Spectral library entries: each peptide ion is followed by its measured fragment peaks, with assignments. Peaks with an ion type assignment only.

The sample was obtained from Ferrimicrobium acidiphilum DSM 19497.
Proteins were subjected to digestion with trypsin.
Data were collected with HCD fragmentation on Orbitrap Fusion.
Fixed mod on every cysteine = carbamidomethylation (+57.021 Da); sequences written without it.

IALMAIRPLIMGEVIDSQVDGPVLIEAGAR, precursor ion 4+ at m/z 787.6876
MZ 185.128 | relInt 113 | ann b2
MZ 229.118 | relInt 83 | ann EV internal
MZ 298.213 | relInt 128 | ann b3
MZ 303.178 | relInt 107 | ann y3
MZ 374.215 | relInt 130 | ann y4
MZ 463.279 | relInt 178 | ann y9++
MZ 500.295 | relInt 78 | ann b5
MZ 503.258 | relInt 335 | ann y5
MZ 616.344 | relInt 594 | ann y6
MZ 705.405 | relInt 379 | ann b13++
MZ 729.428 | relInt 425 | ann y7
MZ 754.940 | relInt 264 | ann b14++
MZ 769.480 | relInt 272 | ann b7
MZ 869.002 | relInt 66 | ann b16++
MZ 925.549 | relInt 395 | ann y9
MZ 979.620 | relInt 127 | ann b9
MZ 982.572 | relInt 520 | ann y10
MZ 1079.587 | relInt 100 | ann y11-H2O
MZ 1092.699 | relInt 281 | ann b10
MZ 1097.600 | relInt 1000 | ann y11
MZ 1178.646 | relInt 80 | ann y12-H2O
MZ 1196.667 | relInt 300 | ann y12
MZ 1223.739 | relInt 106 | ann b11
MZ 1409.811 | relInt 141 | ann b13
MZ 1410.807 | relInt 151 | ann b13 13C
MZ 1411.757 | relInt 87 | ann y14
MZ 1508.862 | relInt 206 | ann b14
Confidence in the match: confident